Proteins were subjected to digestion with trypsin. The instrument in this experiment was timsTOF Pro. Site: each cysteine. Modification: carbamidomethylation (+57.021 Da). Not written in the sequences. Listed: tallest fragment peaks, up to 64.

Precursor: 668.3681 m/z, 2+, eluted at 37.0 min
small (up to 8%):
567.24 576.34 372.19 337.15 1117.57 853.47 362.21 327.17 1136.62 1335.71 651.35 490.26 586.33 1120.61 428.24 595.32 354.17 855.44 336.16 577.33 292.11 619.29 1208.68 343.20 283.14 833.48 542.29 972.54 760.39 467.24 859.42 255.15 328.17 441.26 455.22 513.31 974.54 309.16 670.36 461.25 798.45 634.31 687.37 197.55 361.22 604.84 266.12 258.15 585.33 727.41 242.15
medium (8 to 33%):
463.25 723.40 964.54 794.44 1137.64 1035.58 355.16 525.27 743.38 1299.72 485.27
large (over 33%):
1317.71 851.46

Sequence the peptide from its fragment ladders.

The precursor appears at m/z 668.3681 with charge 2+; its neutral mass is 1334.722 Da.

Stepping through the y ions from the C-terminus, beginning from water plus a proton (19.018):
y 362.21: +343.19 = unidentified residues
y 463.25: +101.04 = T
y 576.34: +113.09 = L/I
y 723.40: +147.06 = F
y 794.44: +71.04 = A
y 851.46: +57.02 = G
y 964.54: +113.08 = L/I
y 1035.58: +71.04 = A
y 1136.62: +101.04 = T
MH+ minus the last y ion: 199.11 = tentatively A + Q, order unknown

Beginning at a proton (1.007), read the b ions from the N-terminus:
b 372.19: +371.18 = unidentified residues
b 485.27: +113.08 = L/I
b 542.29: +57.02 = G
b 760.39: +218.10 = tentatively A + F, order unknown
b 974.54: +214.15 = tentatively L/I + T, order unknown
The gap from the last b ion to the whole peptide (MH+, less water) is 343.18, which corresponds to unidentified residues

What the steps support is {199.11}TALGAFLT{343.19}; they leave the rest open. L stands for leucine or isoleucine, which have the same mass.

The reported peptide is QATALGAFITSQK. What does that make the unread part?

QA weighs 199.096, for the gap of 199.11.
SQK weighs 343.186, for the gap of 343.19.
The whole peptide comes to 1334.719 Da, against 1334.722 measured.

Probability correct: 99%
What each peak is: y3 (362.21) | y4 (463.25) | y5 (576.34) | y6 (723.40) | y7 (794.44) | y8 (851.46) | y9 (964.54) | y10 (1035.58) | y11 (1136.62) | b4 (372.19) | b5 (485.27) | b6 (542.29) | b8 (760.39) | b10 (974.54) | y2-NH3 (258.15) | b3-H2O (283.14) | b4-H2O (354.17) | b4-NH3 (355.16) | b6-NH3 (525.27) | b7-H2O (595.32) | b8-NH3 (743.38)